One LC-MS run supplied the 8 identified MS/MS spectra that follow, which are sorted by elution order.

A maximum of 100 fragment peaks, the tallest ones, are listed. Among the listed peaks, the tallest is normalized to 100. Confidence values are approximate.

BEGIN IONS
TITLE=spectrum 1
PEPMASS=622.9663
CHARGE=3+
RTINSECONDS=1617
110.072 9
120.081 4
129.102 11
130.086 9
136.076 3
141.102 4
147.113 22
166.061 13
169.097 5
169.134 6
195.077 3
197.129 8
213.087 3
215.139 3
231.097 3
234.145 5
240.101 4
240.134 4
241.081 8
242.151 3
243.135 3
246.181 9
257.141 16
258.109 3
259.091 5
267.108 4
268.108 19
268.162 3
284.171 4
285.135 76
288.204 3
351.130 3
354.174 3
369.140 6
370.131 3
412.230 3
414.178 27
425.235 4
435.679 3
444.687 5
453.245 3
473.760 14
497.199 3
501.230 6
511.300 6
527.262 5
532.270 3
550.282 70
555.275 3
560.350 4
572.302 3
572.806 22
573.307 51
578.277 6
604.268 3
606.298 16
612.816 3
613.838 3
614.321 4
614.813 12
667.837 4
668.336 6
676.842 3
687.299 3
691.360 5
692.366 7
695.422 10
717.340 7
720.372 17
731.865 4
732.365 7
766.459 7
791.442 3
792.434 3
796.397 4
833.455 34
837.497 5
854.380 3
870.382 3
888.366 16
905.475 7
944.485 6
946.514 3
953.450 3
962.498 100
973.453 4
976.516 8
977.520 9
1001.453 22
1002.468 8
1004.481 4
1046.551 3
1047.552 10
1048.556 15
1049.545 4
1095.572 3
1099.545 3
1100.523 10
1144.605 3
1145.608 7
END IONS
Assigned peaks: 147.113 is y1 +K | 284.171 is y2 +H | 412.230 is y3 +Q | 511.300 is y4 +V | 695.422 is y6 +AL | 766.459 is y7 +A | 837.497 is y8 +A | 1095.572 is y10 +EE | 612.816 is y11 2+ +E | 676.842 is y12 2+ +Q | 259.091 is b2 +EE | 129.102 is y1-H2O | 130.086 is y1-NH3 | 667.837 is y12-H2O 2+ | 668.336 is y12-NH3 2+ | 731.865 is y13-H2O 2+ | 732.365 is y13-NH3 2+ | 796.397 is y14-NH3 2+ | 241.081 is b2-H2O | 369.140 is b3-H2O | 370.131 is b3-NH3 | 497.199 is b4-H2O | 231.097 is a2 | 110.072 is imm H
Top hit: EEQQQEEEAAALVQHK (90%)
Mods: none
Molecular formula: C77H123N23O31
Bonds covered: 11 of 15
Source protein: WD repeat-containing protein 91 (Wdr91, Q7TMQ7)
Location: 212-227
Likely co-fragmented peptide: VPAANVLSQESK [z=2] - 197.129 is b2 | 234.145 is y2 | 453.245 is b5 | 578.277 is y5 | 691.360 is y6 | 1046.551 is y10

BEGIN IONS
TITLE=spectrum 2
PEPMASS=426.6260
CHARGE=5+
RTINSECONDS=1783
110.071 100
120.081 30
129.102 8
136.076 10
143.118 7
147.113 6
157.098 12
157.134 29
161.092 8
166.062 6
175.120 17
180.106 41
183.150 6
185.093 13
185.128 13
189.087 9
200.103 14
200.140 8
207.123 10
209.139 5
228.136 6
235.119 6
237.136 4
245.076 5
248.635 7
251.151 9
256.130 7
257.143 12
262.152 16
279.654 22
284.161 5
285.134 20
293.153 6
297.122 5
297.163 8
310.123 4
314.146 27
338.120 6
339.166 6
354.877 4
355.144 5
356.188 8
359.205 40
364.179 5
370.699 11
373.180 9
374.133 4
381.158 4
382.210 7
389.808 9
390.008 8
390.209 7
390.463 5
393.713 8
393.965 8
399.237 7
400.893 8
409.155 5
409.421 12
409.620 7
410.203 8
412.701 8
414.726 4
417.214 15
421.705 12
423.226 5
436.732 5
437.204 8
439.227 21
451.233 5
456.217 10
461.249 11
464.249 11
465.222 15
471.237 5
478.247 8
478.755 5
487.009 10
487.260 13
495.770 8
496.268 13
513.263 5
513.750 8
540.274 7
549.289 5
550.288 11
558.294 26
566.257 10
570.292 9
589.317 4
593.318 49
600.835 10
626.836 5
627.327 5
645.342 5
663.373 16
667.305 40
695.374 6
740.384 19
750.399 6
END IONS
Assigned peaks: 175.120 is y1 +R | 262.152 is y2 +S | 359.205 is y3 +P | 180.106 is y3 2+ | 496.268 is y4 +H | 248.635 is y4 2+ | 593.318 is y5 +P | 297.163 is y5 2+ | 740.384 is y6 +F | 370.699 is y6 2+ | 439.227 is y7 2+ +H | 293.153 is y7 3+ | 495.770 is y8 2+ +I | 600.835 is y10 2+ +PI | 400.893 is y10 3+ | 389.808 is y16 5+ | 185.093 is b2 +SP | 421.705 is b7 2+ | 465.222 is b8 2+ +S | 513.750 is b9 2+ +P | 570.292 is b10 2+ +I | 626.836 is b11 2+ +I | 478.247 is y4-H2O | 487.260 is y8-NH3 2+ | 540.274 is b5-H2O | 339.166 is b6-H2O 2+ | 412.701 is b7-H2O 2+ | 456.217 is b8-H2O 2+ | 157.098 is a2 | 423.226 is prec-NH3 5+ | 207.123 is internal-PH-CO | 209.139 is internal-HV-CO | 235.119 is internal-PH | 237.136 is internal-HV | 251.151 is internal-IH | 257.143 is internal-HF-CO | 285.134 is internal-HF | 110.071 is imm H | 120.081 is imm F | 390.008 is y16 5+ isotope | 390.209 is y16 5+ 2nd isotope
Top hit: SPHVHHFSPIIHFPHPSR (99%)
Mods: none
Molecular formula: C100H141N31O22
Bonds covered: 12 of 17
Source protein: Torsin-2A (Tor2a, Q8R1J9)
Location: 117-134

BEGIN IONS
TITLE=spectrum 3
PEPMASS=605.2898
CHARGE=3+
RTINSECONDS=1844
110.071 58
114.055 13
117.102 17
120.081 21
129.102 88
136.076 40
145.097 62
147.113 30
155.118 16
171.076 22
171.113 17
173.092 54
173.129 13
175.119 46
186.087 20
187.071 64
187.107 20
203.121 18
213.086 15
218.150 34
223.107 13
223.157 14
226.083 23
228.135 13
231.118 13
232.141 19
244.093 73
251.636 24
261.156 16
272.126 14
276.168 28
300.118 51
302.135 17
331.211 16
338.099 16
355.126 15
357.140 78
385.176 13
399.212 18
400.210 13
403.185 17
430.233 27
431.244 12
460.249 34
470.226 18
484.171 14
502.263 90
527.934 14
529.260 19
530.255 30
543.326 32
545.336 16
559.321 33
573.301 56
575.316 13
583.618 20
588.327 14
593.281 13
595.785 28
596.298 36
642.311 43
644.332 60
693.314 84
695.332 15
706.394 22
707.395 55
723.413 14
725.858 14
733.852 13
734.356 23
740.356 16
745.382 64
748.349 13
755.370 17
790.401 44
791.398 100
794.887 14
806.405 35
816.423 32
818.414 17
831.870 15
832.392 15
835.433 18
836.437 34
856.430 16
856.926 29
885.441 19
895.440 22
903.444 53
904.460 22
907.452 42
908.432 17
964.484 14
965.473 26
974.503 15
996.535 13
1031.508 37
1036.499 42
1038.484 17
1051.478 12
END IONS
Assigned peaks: 175.119 is y1 +R | 276.168 is y2 +T | 502.263 is y4 +PE | 251.636 is y4 2+ | 573.301 is y5 +A | 644.332 is y6 +A | 745.382 is y7 +T | 816.423 is y8 +A | 903.444 is y9 +S | 974.503 is y10 +A | 1031.508 is y11 +G | 114.055 is b1 +(+42.01)-A | 171.076 is b2 +G | 300.118 is b3 +E | 357.140 is b4 +G | 470.226 is b5 +L | 885.441 is y9-H2O | 1051.478 is b12-H2O | 272.126 is a3 | 226.083 is internal-GEG-H2O | 228.135 is internal-GLG | 244.093 is internal-GEG
Top hit: (+42.01)-AGEGLGQQGASATAAPETR (90%)
Mods: acetylation on the N-terminus
Molecular formula: C73H120N24O30
Bonds covered: 15 of 18
Source protein: Ras-related protein Rab-32 (Rab32, Q9CZE3)
Location: 2-20

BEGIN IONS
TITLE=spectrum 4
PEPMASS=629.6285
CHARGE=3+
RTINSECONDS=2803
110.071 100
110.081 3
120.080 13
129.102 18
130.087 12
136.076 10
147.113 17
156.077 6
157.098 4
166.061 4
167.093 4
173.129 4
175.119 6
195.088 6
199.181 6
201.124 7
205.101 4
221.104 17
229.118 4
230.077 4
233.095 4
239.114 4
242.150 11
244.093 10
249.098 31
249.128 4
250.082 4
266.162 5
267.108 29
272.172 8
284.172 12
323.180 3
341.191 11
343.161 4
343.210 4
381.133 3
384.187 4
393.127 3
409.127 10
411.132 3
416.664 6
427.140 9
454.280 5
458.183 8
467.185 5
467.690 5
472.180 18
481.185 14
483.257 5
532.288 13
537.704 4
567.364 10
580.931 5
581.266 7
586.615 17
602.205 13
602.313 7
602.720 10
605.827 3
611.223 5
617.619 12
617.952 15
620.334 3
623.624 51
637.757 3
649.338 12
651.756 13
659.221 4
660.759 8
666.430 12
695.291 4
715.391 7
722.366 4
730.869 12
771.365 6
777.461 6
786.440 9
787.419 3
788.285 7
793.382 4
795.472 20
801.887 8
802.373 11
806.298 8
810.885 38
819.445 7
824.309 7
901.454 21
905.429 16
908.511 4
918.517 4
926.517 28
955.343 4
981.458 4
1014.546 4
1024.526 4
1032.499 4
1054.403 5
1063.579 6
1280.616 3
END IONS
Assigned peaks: 147.113 is y1 +K | 284.172 is y2 +H | 341.191 is y3 +G | 454.280 is y4 +L | 567.364 is y5 +L | 666.430 is y6 +V | 795.472 is y7 +E | 926.517 is y8 +M | 1063.579 is y9 +H | 532.288 is y9 2+ | 605.827 is y10 2+ +F | 649.338 is y11 2+ +S | 730.869 is y12 2+ +Y | 810.885 is y13 2+ +C(+57.02) | 586.615 is y14 3+ +H | 267.108 is b2 +EH | 427.140 is b3 +C(+57.02) | 824.309 is b6 +YSF | 481.185 is b7 2+ +H | 611.223 is b9 2+ +ME | 660.759 is b10 2+ +V | 129.102 is y1-H2O | 130.087 is y1-NH3 | 266.162 is y2-H2O | 323.180 is y3-H2O | 777.461 is y7-H2O | 908.511 is y8-H2O | 722.366 is y12-NH3 2+ | 801.887 is y13-H2O 2+ | 802.373 is y13-NH3 2+ | 249.098 is b2-H2O | 409.127 is b3-H2O | 659.221 is b5-H2O | 806.298 is b6-H2O | 472.180 is b7-H2O 2+ | 537.704 is b8-H2O 2+ | 651.756 is b10-H2O 2+ | 239.114 is a2 | 623.624 is prec-H2O 3+ | 167.093 is internal-GH-CO | 195.088 is internal-GH | 201.124 is internal-EV-CO | 229.118 is internal-EV | 411.132 is internal-C(+57.02)YS | 110.071 is imm H | 120.080 is imm F | 136.076 is imm Y
Top hit: EHC(+57.02)YSFHMEVLLGHK (99%)
Mods: carbamidomethylation on C3
Molecular formula: C84H123N23O23S2
Bonds covered: 14 of 14
Source protein: C-type mannose receptor 2 (Mrc2, Q64449)
Location: 1273-1287
Likely co-fragmented peptide: GADIDALC(+57.02)VAPR [z=2] - 175.119 is y1 | 244.093 is b3 | 272.172 is y2 | 343.210 is y3 | 715.391 is y6 | 901.454 is y8 | 1014.546 is y9

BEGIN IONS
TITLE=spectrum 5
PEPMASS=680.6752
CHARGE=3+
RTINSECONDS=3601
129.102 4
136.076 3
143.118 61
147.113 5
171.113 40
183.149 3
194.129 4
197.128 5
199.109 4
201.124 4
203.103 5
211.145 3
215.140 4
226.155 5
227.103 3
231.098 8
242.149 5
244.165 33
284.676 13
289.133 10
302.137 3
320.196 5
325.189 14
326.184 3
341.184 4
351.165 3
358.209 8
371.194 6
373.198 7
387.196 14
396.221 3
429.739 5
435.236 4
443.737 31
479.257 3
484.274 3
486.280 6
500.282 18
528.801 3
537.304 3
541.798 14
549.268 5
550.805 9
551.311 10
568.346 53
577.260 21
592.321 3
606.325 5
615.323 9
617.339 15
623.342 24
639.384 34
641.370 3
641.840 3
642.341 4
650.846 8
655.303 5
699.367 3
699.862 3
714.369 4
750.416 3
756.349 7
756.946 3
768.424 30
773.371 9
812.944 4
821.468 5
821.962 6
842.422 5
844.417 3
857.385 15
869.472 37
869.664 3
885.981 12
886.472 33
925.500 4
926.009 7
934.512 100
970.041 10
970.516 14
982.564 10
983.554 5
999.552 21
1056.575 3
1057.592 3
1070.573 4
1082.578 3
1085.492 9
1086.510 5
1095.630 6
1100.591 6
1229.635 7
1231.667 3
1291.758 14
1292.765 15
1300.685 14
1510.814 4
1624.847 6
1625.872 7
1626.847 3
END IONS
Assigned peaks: 147.113 is y1 +K | 655.303 is y5 | 756.349 is y6 +T | 857.385 is y7 +T | 1085.492 is y9 +DI | 242.149 is b2 +IQ | 371.194 is b3 +E | 484.274 is b4 +I | 714.369 is b6 +TE | 842.422 is b7 +Q | 129.102 is y1-H2O | 136.076 is imm Y
Top hit: IQEITEQLDITTSEYEK (90%)
Mods: none
Molecular formula: C88H142N20O35
Bonds covered: 10 of 16
Source protein: 60 kDa heat shock protein, mitochondrial (Hspd1, P63038)
Location: 371-387

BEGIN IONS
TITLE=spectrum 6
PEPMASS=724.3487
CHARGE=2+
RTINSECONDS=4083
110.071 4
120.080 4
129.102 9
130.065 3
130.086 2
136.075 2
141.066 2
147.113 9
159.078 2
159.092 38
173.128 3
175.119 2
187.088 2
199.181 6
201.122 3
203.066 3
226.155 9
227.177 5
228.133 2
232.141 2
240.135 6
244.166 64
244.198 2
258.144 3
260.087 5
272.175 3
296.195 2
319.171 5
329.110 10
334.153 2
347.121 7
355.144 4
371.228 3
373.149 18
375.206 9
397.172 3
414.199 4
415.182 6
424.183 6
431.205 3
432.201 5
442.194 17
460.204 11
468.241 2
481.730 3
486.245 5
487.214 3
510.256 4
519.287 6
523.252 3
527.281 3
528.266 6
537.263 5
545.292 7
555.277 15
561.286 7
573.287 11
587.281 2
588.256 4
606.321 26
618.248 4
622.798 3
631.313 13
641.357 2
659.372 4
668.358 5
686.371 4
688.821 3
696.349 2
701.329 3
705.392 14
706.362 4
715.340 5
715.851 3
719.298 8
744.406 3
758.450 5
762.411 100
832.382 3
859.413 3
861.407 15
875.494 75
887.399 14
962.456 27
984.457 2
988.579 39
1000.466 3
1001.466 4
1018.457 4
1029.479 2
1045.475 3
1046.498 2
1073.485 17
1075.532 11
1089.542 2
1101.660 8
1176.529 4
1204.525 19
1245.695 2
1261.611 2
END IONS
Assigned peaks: 147.113 is y1 +K | 244.166 is y2 +P | 375.206 is y3 +M | 561.286 is y4 +W | 861.407 is y6 +HY | 431.205 is y6 2+ | 962.456 is y7 +T | 481.730 is y7 2+ | 1075.532 is y8 +L | 1261.611 is y9 +W | 631.313 is y9 2+ | 688.821 is y10 2+ +D | 373.149 is b3 +ADW | 587.281 is b5 +LT | 887.399 is b7 +HY | 1073.485 is b8 +W | 1204.525 is b9 +M | 129.102 is y1-H2O | 130.086 is y1-NH3 | 226.155 is y2-H2O | 622.798 is y9-NH3 2+ | 355.144 is b3-H2O | 159.078 is a2 | 859.413 is a7 | 1176.529 is a9 | 715.340 is prec-H2O 2+ | 415.182 is internal-WMP | 588.256 is internal-THYW | 618.248 is internal-HYWM | 110.071 is imm H | 136.075 is imm Y | 159.092 is imm W
Top hit: ADWLTHYWMPK (99%)
Mods: none
Molecular formula: C70H94N16O16S
Bonds covered: 9 of 10
Source protein: Asparagine synthetase [glutamine-hydrolyzing] (Asns, Q61024)
Location: 530-540

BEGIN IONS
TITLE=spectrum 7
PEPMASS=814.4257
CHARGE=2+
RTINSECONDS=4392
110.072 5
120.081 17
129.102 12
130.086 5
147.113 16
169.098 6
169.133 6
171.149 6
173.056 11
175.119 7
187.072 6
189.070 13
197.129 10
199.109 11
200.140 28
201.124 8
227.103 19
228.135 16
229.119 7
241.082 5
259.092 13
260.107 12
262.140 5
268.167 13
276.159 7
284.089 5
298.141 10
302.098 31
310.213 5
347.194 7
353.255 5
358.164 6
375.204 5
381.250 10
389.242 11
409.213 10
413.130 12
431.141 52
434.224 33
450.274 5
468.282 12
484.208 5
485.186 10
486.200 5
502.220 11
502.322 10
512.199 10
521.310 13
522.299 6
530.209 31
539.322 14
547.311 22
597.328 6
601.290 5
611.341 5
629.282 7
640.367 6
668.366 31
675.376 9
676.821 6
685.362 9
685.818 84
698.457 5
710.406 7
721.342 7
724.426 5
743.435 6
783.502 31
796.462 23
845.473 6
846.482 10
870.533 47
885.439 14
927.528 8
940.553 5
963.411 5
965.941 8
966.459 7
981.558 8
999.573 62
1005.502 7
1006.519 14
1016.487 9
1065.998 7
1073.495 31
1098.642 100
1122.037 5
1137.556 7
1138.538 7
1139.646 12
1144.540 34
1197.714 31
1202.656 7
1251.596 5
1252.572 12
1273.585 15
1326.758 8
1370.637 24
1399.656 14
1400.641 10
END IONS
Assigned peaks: 147.113 is y1 +K | 276.159 is y2 +E | 389.242 is y3 +L | 502.322 is y4 +L | 783.502 is y7 +PAL | 870.533 is y8 +S | 999.573 is y9 +E | 1098.642 is y10 +V | 1197.714 is y11 +V | 1326.758 is y12 +E | 173.056 is b2 +DG | 302.098 is b3 +E | 431.141 is b4 +E | 530.209 is b5 +V | 629.282 is b6 +V | 129.102 is y1-H2O | 130.086 is y1-NH3 | 981.558 is y9-H2O | 284.089 is b3-H2O | 413.130 is b4-H2O | 512.199 is b5-H2O | 358.164 is internal-EEV
Top hit: DGEEVVESPALLLEK (99%)
Mods: none
Molecular formula: C71H118N16O27
Bonds covered: 11 of 14
Likely co-fragmented peptide: MGAPEAGMAEYLFDK [z=2] - 189.070 is b2 | 260.107 is b3 | 262.140 is y2 | 409.213 is y3 | 486.200 is b5 | 685.362 is y5 | 885.439 is y7 | 1073.495 is y9 | 1144.540 is y10 | 1273.585 is y11 | 1370.637 is y12

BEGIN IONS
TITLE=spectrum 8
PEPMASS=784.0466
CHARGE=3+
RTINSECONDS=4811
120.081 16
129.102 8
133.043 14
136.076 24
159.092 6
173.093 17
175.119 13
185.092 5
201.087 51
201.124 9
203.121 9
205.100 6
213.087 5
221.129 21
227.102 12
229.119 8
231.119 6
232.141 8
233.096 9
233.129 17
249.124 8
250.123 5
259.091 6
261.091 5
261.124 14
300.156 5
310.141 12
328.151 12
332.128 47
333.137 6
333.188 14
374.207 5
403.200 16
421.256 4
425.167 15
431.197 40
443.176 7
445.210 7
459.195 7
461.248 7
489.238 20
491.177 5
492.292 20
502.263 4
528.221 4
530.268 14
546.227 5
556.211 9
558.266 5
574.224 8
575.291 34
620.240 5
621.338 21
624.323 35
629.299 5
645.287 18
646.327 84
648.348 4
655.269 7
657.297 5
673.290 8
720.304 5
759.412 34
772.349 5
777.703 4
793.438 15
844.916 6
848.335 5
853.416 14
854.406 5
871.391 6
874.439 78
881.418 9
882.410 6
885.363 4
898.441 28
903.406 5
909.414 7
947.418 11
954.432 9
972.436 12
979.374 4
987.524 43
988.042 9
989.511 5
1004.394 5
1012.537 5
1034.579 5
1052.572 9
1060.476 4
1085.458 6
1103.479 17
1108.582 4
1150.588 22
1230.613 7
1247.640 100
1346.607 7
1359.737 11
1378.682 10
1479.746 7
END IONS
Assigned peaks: 175.119 is y1 +R | 232.141 is y2 +G | 333.188 is y3 +T | 461.248 is y4 +Q | 575.291 is y5 +N | 646.327 is y6 +A | 759.412 is y7 +I | 874.439 is y8 +D | 987.524 is y9 +L | 1150.588 is y10 +Y | 1247.640 is y11 +P | 624.323 is y11 2+ | 1378.682 is y12 +M | 853.416 is y15 2+ +PET | 201.087 is b2 +AE | 332.128 is b3 +M | 431.197 is b4 +V | 530.268 is b5 +V | 645.287 is b6 +D | 871.391 is b8 +PE | 972.436 is b9 +T | 1103.479 is b10 +M | 558.266 is y5-NH3 | 629.299 is y6-NH3 | 1230.613 is y11-NH3 | 954.432 is b9-H2O | 1085.458 is b10-H2O | 173.093 is a2 | 403.200 is a4 | 185.092 is internal-DP-CO | 201.124 is internal-LD-CO | 205.100 is internal-TM-CO | 213.087 is internal-DP | 227.102 is internal-PE | 229.119 is internal-LD | 233.096 is internal-TM | 233.129 is internal-PY-CO | 261.091 is internal-EM | 261.124 is internal-PY | 300.156 is internal-DIA | 310.141 is internal-PET-H2O | 328.151 is internal-PET | 374.207 is internal-PYL | 443.176 is internal-DPET | 445.210 is internal-MVVD | 459.195 is internal-PETM | 489.238 is internal-PYLD | 136.076 is imm Y
Top hit: AEMVVDPETMPYLDIANQTGR (90%)
Mods: none
Molecular formula: C100H160N26O35S2
Bonds covered: 18 of 20
Source protein: NEDD8 ultimate buster 1 (Nub1, P54729)
Location: 201-221

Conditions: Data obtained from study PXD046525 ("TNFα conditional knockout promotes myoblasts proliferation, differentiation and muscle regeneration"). Species of origin: Mus musculus. Sample details: material: primary myoblasts; genotype: floxed control (Tnf flox); time: 2 days differentiation; extract: cytoplasmic protein fraction. Enzyme: trypsin. Recorded with HCD fragmentation (instrument: Orbitrap Exploris 480).